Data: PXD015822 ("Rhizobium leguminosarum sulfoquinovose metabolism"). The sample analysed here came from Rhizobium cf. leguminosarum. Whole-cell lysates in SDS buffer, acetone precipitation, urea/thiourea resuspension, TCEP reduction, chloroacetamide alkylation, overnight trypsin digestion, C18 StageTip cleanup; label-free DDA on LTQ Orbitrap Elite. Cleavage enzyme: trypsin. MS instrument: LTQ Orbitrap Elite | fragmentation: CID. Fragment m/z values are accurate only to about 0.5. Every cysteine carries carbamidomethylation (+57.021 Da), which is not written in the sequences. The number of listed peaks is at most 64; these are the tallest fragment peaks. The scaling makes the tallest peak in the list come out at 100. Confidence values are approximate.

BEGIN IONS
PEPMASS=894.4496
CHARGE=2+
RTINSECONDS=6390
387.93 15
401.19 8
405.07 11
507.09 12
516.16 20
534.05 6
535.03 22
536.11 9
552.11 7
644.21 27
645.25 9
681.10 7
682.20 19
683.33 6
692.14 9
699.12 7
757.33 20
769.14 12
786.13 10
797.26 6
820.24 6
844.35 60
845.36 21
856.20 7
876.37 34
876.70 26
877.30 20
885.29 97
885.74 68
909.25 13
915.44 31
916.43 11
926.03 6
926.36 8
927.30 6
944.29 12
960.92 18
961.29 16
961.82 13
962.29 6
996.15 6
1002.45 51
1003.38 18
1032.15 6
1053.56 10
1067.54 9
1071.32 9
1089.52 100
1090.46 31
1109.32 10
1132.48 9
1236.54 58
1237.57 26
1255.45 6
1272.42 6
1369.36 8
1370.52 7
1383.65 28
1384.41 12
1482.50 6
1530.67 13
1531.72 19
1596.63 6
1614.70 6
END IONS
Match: QEFFFSSASLQDILR
ID confidence: 0.99
Error: -2.4 ppm | Bond coverage: 11 of 14
Peak identities: b3-NH3 at 387.93 | y3 at 401.19 | b3 at 405.07 | y4 at 516.16 | b4-H2O at 534.05 | b4-NH3 at 535.03 | b4-NH3 isotope at 536.11 | b4 at 552.11 | y5 at 644.21 | y5 isotope at 645.25 | b5-H2O at 681.10 | b5-NH3 at 682.20 | b5-NH3 isotope at 683.33 | b5 at 699.12 | y6 at 757.33 | b6-NH3 at 769.14 | b6 at 786.13 | y7 at 844.35 | y7 isotope at 845.36 | b7-NH3 at 856.20 | p-H2O 2+ at 885.29 | y8 at 915.44 | y8 isotope at 916.43 | b8-H2O at 926.36 | b8 at 944.29 | y9 at 1002.45 | y9 isotope at 1003.38 | y10 at 1089.52 | y10 isotope at 1090.46 | y11 at 1236.54 | y11 isotope at 1237.57 | b11-NH3 at 1255.45 | b11 at 1272.42 | b12-H2O at 1369.36 | y12 at 1383.65 | b13-H2O at 1482.50 | y13 at 1530.67 | b14-NH3 at 1596.63